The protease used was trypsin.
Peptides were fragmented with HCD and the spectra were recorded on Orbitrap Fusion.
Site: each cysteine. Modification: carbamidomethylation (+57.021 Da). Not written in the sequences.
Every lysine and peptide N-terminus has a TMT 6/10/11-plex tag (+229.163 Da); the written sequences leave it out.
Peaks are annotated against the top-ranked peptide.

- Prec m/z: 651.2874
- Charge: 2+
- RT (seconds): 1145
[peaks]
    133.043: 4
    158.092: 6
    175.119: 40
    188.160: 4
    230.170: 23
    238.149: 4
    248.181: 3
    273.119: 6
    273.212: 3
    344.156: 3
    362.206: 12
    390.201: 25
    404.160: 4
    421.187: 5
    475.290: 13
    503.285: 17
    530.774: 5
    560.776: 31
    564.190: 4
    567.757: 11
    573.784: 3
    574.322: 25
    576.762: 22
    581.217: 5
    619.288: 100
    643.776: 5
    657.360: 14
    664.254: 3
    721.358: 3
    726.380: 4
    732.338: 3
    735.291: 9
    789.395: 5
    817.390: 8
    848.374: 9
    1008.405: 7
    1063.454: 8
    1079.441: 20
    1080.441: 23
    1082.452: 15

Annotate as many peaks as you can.
619.29 (p-CH4SO++), 175.12 (y1), 390.20 (b1), 574.32 (b3), 230.17 (intact tag), 503.29 (b2), 657.36 (b4-CH4SO), 475.29 (a2), 362.21 (a1), 735.29 (y6-CH4SO), 848.37 (y7-CH4SO), 817.39 (b5-CH4SO), 1063.45 (b7-CH4SO), 158.09 (y1-NH3), 273.12 (y2-NH3), 581.22 (y4), 421.19 (y3), 404.16 (y3-NH3), 133.04 (immonium C(cam)), 564.19 (y4-NH3), 721.36 (b4), 664.25 (y5-CH4SO)

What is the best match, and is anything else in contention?
CIAM(ox)CMDR - high, 99%